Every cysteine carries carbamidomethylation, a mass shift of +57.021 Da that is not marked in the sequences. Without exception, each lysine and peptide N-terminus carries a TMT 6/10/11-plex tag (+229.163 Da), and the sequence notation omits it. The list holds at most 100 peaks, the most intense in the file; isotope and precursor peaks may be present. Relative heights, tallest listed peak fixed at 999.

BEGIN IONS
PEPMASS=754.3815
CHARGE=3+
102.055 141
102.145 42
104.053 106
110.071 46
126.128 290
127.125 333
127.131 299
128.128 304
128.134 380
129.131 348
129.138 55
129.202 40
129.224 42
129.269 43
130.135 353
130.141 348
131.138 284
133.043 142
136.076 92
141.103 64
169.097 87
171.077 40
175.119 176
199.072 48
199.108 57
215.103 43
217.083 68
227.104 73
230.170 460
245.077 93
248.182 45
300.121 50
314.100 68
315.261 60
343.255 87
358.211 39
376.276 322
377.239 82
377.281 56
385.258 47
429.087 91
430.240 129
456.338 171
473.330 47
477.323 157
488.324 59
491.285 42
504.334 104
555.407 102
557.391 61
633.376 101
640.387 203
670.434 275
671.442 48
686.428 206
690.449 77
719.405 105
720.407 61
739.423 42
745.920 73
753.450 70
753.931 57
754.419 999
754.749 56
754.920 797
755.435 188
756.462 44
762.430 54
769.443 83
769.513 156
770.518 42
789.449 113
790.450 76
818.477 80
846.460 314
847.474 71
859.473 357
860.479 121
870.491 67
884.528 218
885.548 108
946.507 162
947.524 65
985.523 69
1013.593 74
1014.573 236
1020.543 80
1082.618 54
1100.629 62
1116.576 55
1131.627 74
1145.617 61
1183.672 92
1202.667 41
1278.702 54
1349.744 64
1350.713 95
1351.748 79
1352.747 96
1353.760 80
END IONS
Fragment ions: 376.276: y1 | 477.323: y2 | 640.387: y3 | 343.255: b1 | 456.338: b2 | 557.391: b3 | 686.428: b4 | 846.460: b5 | 315.261: a1 | 102.055: Imm-E | 104.053: Imm-M | 133.043: Imm-C(cam) | 136.076: Imm-Y | 230.170: tag ion | 126.128: tag reporter | 127.125: tag reporter | 127.131: tag reporter | 128.128: tag reporter | 128.134: tag reporter | 129.131: tag reporter | 129.138: tag reporter | 130.135: tag reporter | 130.141: tag reporter | 131.138: tag reporter | 377.281: y1 M+1
Top hit: LLTECPAMMDTEYTK - 99%
Mods: only the fixed ones
Elemental formula: C92[13C]8H163N19[15N]2O31S3
Theoretical neutral mass: 2260.1195 Da
Error: +1.4 ppm
Bond coverage: 8 of 14
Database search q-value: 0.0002
Protein match: Exportin-2 (Cse1l, A0ABK0L107)
Measured neutral mass: 2260.123 Da
Order not shown by the fragments: P6-E12

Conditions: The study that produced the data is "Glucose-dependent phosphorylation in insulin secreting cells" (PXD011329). The sample was taken from Rattus norvegicus. Sample details: strain: INS-1E; material: cell lysate; medium: Krebs-Ringer bicarbonate HEPES buffer; multiplexed conditions: high glucose 16.7 mM and low glucose 2.5 mM at 5, 30 and 60 min. The peptides come from proteins digested with trypsin. Acquisition was done on LTQ Orbitrap Elite.